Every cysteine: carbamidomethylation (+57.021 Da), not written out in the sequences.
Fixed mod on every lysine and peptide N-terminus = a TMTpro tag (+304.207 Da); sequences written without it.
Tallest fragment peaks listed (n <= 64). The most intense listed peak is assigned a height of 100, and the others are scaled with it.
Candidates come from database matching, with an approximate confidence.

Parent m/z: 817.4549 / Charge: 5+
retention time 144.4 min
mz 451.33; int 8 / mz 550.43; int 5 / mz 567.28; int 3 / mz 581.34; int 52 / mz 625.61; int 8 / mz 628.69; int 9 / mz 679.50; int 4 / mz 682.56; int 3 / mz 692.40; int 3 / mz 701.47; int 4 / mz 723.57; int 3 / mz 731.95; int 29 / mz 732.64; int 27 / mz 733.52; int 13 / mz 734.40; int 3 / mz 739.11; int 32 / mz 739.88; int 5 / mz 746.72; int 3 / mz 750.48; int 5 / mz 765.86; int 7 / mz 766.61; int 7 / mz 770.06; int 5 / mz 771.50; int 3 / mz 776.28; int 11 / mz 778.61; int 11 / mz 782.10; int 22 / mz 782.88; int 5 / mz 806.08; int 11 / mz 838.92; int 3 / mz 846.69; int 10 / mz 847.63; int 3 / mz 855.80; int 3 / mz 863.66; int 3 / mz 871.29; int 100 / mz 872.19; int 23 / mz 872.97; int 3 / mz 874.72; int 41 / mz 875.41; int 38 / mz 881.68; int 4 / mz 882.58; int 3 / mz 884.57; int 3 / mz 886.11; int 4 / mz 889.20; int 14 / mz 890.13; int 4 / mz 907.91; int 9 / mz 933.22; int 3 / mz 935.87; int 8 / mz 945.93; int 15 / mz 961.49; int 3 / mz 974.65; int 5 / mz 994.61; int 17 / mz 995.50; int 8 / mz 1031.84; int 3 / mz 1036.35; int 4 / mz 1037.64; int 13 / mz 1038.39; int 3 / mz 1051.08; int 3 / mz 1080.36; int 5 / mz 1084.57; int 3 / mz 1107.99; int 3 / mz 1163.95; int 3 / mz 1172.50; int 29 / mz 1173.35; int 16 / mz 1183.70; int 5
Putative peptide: WELLQQM[Oxidation]NVGTRPINLEPIFQGYIDSLKR, 99%
PTMs: oxidation on M7
Explained intensity: 37%
Source protein: Keratin, type II cytoskeletal 2 epidermal (KRT2, P35908)
Protein positions: 210-238
Marked peaks:
m/z 628.69: y8(2+)
m/z 871.29: y12(2+)
m/z 935.87: y13(2+)
m/z 874.72: y20(3+)
m/z 907.91: y21(3+)
m/z 945.93: y22(3+)
m/z 1037.64: y24(3+)
m/z 846.69: b4
m/z 974.65: b5
m/z 889.20: b12(2+)
m/z 1051.08: b15(2+)
m/z 1172.50: b17(2+)
m/z 1084.57: b6-18
m/z 847.63: b4 13C

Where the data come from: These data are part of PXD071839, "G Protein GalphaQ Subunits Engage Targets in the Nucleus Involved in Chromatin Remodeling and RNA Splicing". Sampled organism(s): Homo sapiens. The sample: strain: HEK293A; material: cells; extract: streptavidin pulldown of biotinylated proteins; multiplexed conditions: Galphaq(Q209L)-TurboID, Galphaq(wild type)-TurboID, TurboID-CaaX control. Digestion of the proteins employed trypsin. The measurements used Orbitrap Fusion as the mass spectrometer and CID for fragmentation. Low-resolution MS/MS; allow 0.5 m/z on fragment masses.